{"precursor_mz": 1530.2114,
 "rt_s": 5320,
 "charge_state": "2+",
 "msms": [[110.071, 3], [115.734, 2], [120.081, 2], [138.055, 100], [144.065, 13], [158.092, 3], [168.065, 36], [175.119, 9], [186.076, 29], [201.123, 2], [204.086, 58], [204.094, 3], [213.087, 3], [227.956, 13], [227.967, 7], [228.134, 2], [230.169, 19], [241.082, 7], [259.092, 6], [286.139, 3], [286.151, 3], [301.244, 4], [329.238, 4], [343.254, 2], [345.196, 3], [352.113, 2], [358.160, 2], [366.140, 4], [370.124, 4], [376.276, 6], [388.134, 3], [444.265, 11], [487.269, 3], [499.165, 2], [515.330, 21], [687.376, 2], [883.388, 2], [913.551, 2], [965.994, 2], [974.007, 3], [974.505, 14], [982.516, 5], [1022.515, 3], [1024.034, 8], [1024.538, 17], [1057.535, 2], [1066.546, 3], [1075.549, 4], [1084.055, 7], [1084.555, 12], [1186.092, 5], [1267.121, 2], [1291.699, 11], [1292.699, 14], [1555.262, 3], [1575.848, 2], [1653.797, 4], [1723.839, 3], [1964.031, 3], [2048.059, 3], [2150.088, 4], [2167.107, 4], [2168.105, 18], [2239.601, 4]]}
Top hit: [+229.1629]-VDN[+1095.3966]DSFGSLLGDLVQR (0.90)
PTMs: a TMT 6/10/11-plex tag on the N-terminus and an N-glycan of composition HexNAc3Hex3 on N3; Molecular formula: C124[13C]4H208N25[15N]O59; Bonds covered: 7 of 15; Protein match: EG:8D8.1 protein (fs(1)N, O76904); Position in protein: 859-874; Measured neutral mass: 3058.408 Da; Stretches of unproven order: N3-D4, S5-S8, G11-D12, L13-Q15
Labelled peaks:
120.081 imm. F
138.055 ox HexNAc fragment
144.065 ox HexNAc fragment
158.092 y1-NH3
168.065 ox HexNAc-2H2O
175.119 y1
186.076 ox HexNAc-H2O
201.123 int(SL)
204.086 ox HexNAc
228.134 int(VQ)
230.169 tag ion
286.139 int(LGD)
286.151 y2-NH3
301.244 a1
329.238 b1
366.140 ox HexHexNAc
444.265 b2
515.330 y4
687.376 y6
913.551 y8
982.516 Y0^2
1084.055 Y1^2
1084.555 Y1^2 isotope
1291.699 y12
1292.699 y12 isotope
1964.031 Y0
2167.107 Y1

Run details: The sample originates from Drosophila melanogaster. Digestion protease: trypsin. Note that the data were acquired on Orbitrap Fusion with HCD fragmentation.